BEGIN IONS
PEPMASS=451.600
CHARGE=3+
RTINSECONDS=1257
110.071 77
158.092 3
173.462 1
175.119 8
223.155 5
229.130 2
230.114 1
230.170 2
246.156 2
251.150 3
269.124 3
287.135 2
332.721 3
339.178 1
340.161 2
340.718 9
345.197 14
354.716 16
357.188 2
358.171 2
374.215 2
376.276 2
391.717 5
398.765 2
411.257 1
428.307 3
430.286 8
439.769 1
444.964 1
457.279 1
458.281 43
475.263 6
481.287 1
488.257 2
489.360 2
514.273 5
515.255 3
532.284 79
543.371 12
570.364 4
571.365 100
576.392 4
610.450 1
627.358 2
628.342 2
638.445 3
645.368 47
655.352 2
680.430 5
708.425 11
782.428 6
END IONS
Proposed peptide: (tmt)-DLLHIGTQAR, 0.99
Modifications: a TMT 6/10/11-plex tag on the N-terminus
Theoretical neutral mass: 1351.7775 Da
Intensity explained: 92%
Cleavages seen: 9 of 9
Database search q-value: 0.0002
Protein match: 5-oxoprolinase (OPLAH, O14841)
Position in protein: 106-115
Organism: Homo sapiens
Precursor neutral mass: 1351.778 Da
Assignments: b3 (571.37); y5 (532.28); imm(H) (110.07); y6 (645.37); b2 (458.28); b4^2 (354.72); b1 (345.20); a3 (543.37); b4 (708.43); a2 (430.29); y1 (175.12); y4 (475.26); y7 (782.43); y7^2 (391.72); y5-H2O (514.27); a4 (680.43); internal-LH-CO (223.16); y5-NH3 (515.26); y1-NH3 (158.09); internal-LH (251.15); internal-GTQ-H2O (269.12); y6-H2O (627.36); y3 (374.22); y6-NH3 (628.34); cleaved tag (230.17); internal-GTQ (287.14); y2-NH3 (229.13); internal-GTQA (358.17); y3-NH3 (357.19); y2 (246.16); b7-H2O^2 (481.29); b5^2 (411.26); internal-TQ (230.11); b6^2 (439.77)

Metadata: organism=Homo sapiens. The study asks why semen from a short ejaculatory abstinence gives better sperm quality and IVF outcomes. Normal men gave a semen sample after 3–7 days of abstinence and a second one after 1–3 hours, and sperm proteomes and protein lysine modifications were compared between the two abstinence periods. Conditions of this sample: material: sperm from semen; clinical group: normal. The digestion used trypsin. For these measurements the instrument was Orbitrap Fusion and fragmentation was done by HCD.